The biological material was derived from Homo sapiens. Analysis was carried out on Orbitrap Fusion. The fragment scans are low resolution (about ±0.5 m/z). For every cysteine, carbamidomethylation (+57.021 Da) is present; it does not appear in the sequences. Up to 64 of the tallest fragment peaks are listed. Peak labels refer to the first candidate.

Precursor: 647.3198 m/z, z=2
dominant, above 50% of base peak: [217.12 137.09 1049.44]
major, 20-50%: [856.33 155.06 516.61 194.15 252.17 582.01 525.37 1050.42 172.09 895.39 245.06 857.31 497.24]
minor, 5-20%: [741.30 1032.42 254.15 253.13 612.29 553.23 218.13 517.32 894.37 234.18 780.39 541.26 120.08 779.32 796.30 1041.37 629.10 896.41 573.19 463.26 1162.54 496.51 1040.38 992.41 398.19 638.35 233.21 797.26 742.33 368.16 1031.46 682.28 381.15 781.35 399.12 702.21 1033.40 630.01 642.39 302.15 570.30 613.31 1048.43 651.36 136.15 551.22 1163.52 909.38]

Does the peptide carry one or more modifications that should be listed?
Yes, a heavy SILAC label on K4 and a heavy SILAC label on K11.

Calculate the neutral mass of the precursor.
With 1.00728 as the proton mass, (m/z − 1.00728) × 2 = 1292.625 Da.

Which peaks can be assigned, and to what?
y1 +K[Label:13C(6)15N(2)] (155.06) | y2 +V (254.15) | y3 +N (368.16) | y4 +E (497.24) | y5 +D (612.29) | y6 +E (741.30) | y7 +D (856.33) | y8 +K[Label:13C(6)15N(2)] (992.41) | y9 +G (1049.44) | y9++ (525.37) | y10 +L (1162.54) | y10++ (582.01) | b2 +ML (245.06) | b3 +G (302.15) | b5 +K[Label:13C(6)15N(2)]D (553.23) | b6 +E (682.28) | b9 +DEN (1040.38) | b10++ +V (570.30) | y1-H2O (137.09) | y9-H2O (1031.46) | y9-NH3 (1032.42) | b7-H2O (779.32) | b8-NH3 (909.38) | a2 (217.12) | prec-H2O++ (638.35) | y5 isotope (613.31) | y6 isotope (742.33) | y7 isotope (857.31) | y9-NH3 isotope (1033.40) | y9 isotope (1050.42) | y10 isotope (1163.52)

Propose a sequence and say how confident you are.
MLGK[Label:13C(6)15N(2)]DEDENVK[Label:13C(6)15N(2)]
Chance of being right: 0.99

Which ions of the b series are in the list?
b2, b3, b5, b6, b9 and b10.

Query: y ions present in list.
y1, y2, y3, y4, y5, y6, y7, y8, y9 and y10.